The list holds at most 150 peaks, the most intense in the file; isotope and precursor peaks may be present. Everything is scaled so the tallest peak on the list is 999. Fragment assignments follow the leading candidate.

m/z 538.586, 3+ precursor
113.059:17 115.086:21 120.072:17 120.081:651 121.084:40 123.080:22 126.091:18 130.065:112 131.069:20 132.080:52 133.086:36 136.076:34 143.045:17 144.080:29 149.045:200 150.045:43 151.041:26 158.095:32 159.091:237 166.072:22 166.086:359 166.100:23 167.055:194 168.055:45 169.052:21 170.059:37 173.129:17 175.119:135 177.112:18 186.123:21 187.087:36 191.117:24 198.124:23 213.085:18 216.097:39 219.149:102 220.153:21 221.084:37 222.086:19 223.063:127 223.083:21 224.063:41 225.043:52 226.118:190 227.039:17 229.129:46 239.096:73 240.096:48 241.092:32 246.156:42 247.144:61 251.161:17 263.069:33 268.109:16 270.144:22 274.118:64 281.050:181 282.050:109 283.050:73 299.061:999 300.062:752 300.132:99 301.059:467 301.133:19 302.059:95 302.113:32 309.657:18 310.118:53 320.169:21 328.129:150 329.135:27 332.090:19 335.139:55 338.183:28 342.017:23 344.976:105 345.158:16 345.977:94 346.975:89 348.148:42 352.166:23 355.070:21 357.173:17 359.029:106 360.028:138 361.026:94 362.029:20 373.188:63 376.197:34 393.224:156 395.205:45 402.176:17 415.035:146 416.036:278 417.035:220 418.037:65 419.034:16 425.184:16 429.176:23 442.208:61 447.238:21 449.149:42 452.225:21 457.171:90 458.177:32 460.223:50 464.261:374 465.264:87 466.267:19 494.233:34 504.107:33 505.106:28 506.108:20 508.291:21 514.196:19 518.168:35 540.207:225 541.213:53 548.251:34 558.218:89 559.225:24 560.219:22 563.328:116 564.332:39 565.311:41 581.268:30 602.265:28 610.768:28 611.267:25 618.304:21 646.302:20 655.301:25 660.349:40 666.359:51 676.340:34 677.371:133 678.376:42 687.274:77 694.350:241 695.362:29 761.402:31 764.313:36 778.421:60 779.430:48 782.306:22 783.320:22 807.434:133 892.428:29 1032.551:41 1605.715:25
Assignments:
| m/z | ion |
|---|---|
| 120.081 | F immonium |
| 464.261 | y4 |
| 159.091 | W immonium |
| 540.207 | b4-H2O |
| 393.224 | y3 |
| 328.129 | b2 |
| 175.119 | y1 |
| 677.371 | y6 |
| 563.328 | y5 |
| 300.132 | a2 |
| 457.171 | b3 |
| 558.218 | b4 |
| 465.264 | y4 13C |
| 687.274 | b5-H2O |
| 778.421 | y7 |
| 541.213 | b4-H2O 13C |
| 310.118 | b2-H2O |
| 779.430 | y7 13C |
| 229.129 | y2-NH3 |
| 678.376 | y6 13C |
| 246.156 | y2 |
| 121.084 | F immonium 13C |
| 660.349 | y6-NH3 |
| 564.332 | y5 13C |
| 376.197 | y3-NH3 |
| 158.095 | y1-NH3 |
| 458.177 | b3 13C |
| 892.428 | y8-NH3 |
| 329.135 | b2 13C |
| 559.225 | b4 13C |
| 429.176 | a3 |
| 447.238 | y4-NH3 |
| 466.267 | y4 13C2 |
| 301.133 | a2 13C |
Candidate peptides:
  (+26)-DWETFMTNVAFAR 0.85
  none of these 0.15
Modified residues: an acetaldehyde adduct on the N-terminus | Calculated mass: 1612.7344 Da | Share of listed intensity explained: 29% | Bond coverage: 10 of 12 | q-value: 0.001 | From protein: Larval serum protein 1 alpha chain (Lsp1alpha, P11995) | Protein's organism: Drosophila melanogaster | Measured neutral mass: 1612.736 Da

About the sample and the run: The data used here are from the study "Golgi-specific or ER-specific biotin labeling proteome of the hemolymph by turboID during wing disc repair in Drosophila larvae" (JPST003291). The sample was sourced from Drosophila melanogaster. Sample details: material: larval hemolymph; genotype: fat body Mgat2-V5-TurboID (Golgi-targeted); treatment: wing disc ablation. Digestion of the proteins employed trypsin. Acquisition details: instrument Q Exactive, fragmentation HCD.